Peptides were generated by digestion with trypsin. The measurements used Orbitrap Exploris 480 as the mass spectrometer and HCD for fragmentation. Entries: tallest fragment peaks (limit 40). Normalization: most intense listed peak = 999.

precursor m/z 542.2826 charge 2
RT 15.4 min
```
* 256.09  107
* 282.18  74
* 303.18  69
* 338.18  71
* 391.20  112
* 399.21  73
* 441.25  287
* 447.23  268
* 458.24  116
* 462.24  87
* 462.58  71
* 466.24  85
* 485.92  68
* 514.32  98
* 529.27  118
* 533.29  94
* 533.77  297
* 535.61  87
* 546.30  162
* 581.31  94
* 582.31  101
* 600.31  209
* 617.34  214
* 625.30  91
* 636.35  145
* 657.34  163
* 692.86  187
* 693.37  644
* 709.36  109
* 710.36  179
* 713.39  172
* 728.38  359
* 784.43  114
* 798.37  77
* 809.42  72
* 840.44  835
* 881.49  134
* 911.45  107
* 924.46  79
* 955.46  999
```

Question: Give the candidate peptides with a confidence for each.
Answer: KDFGGLYQR
Reliability: 0.99

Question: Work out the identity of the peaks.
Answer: y(8) 955.46, y(7) 840.44, y(6) 693.37, parent-NH3++ 533.77, b(6)-H2O 600.31, y(5) 636.35, b(3) 391.20, parent-H2O++ 533.29, y(3) 466.24, y(2) 303.18
Another precursor seems to contribute: TTPALAAPEGR/2 at m/z 542.29, with y(4) 458.24, y(5) 529.27, y(7) 713.39, y(8) 784.43, y(9) 881.49